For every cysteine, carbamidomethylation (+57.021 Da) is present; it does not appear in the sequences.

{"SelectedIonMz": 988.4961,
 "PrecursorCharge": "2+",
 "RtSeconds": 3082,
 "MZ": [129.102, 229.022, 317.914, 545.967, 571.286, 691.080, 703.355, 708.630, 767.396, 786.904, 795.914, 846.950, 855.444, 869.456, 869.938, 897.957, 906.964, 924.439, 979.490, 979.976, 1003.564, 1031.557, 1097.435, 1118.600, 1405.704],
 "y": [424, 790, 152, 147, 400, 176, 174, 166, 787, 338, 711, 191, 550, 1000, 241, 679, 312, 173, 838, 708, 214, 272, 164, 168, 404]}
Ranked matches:
1) KTAENFRALSTGEKGFGY (confidence 0.90)
Error: -1.2 ppm | Intensity explained: 67% | Bonds covered: 8 of 17 | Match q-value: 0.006 | Taxon: Homo sapiens | Measured neutral mass: 1974.978 Da | Stretches of unproven order: T2-L9, T11-E13
Fragment assignments: 571.286 [y5], 703.355 [b13++], 767.396 [b14++], 786.904 [b15-H2O++], 795.914 [b15++], 869.456 [b16++], 897.957 [b17++], 924.439 [y17++], 979.490 [prec-H2O++], 979.976 [prec-NH3++], 1003.564 [a9], 1031.557 [b9], 1118.600 [b10], 1405.704 [b13]

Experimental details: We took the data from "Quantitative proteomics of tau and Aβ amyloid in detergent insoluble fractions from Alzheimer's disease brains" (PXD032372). Origin (species): Homo sapiens. The sample: material: frontal cortex; clinical group: Alzheimer's disease. Protease: Lys-N. Fragmentation was carried out by HCD, with Orbitrap Eclipse as the instrument.